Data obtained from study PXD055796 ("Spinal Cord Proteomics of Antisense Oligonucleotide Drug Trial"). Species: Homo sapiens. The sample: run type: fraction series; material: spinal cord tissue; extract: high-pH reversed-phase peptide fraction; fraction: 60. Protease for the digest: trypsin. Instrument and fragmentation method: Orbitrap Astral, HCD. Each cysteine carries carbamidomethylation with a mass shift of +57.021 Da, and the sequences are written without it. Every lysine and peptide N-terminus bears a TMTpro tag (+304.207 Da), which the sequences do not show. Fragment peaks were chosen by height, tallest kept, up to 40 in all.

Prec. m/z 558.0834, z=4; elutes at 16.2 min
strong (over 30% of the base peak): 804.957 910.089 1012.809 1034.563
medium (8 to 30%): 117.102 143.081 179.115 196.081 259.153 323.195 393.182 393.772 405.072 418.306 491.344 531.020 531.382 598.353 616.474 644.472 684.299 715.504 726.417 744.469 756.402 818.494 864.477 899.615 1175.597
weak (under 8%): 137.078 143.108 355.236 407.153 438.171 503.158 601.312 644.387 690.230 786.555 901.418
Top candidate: LLLAALVQDYVQM[Oxidation]K
Reliability: 99%
Next best: none close
Elemental formula: C90[13C]14H175N19[15N]4O27S | Monoisotopic mass: 2228.3100 Da | Backbone bonds with an ion: 8 of 13 | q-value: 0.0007 | Measured neutral mass: 2228.304 Da | Order not fixed by the main ion series: V7-V11, M13-K14
Peaks accounted for:
int AALV 355.24
b1 418.31
b2 531.38
y2 598.35
a3 616.47
b3 644.47
b4 715.50
y3 726.42
b5 786.56
b6 899.62